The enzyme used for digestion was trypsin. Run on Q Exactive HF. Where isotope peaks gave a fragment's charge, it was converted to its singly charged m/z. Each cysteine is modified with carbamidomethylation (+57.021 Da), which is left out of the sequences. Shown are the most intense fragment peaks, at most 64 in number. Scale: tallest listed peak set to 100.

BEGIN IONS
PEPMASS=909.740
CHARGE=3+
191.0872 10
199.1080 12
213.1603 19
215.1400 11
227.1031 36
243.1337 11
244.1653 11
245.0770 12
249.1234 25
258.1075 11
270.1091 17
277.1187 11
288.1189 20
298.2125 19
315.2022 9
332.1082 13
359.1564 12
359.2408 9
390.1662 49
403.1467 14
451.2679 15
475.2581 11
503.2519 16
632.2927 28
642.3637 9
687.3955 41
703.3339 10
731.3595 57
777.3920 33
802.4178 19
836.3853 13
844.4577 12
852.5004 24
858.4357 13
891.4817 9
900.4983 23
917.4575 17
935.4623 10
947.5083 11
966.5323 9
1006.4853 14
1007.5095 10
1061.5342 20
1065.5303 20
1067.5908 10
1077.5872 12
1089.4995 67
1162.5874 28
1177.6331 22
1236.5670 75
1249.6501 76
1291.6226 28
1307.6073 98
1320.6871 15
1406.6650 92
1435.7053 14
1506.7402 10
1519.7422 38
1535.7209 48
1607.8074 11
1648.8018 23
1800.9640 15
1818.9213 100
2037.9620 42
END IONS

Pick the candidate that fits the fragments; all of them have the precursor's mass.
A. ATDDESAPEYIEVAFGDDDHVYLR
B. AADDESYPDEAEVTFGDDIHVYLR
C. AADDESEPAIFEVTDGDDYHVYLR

A = ATDDESAPEYIEVAFGDDDHVYLR. How many b and y ions match? 13 for A, 3 for B and 3 for C.

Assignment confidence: 0.99
Peaks accounted for: 451.2679 = y3 +YLR; 687.3955 = y5 +HV; 802.4178 = y6 +D; 917.4575 = y7 +D; 1089.4995 = y9 +GD; 1236.5670 = y10 +F; 1307.6073 = y11 +A; 1406.6650 = y12 +V; 1535.7209 = y13 +E; 1648.8018 = y14 +I; 2037.9620 = y17 +PEY; 288.1189 = b3 +ATD; 403.1467 = b4 +D; 270.1091 = b3-H2O; 332.1082 = int TDD; 390.1662 = int PEY; 503.2519 = int PEYI; 632.2927 = int PEYIE; 731.3595 = int PEYIEV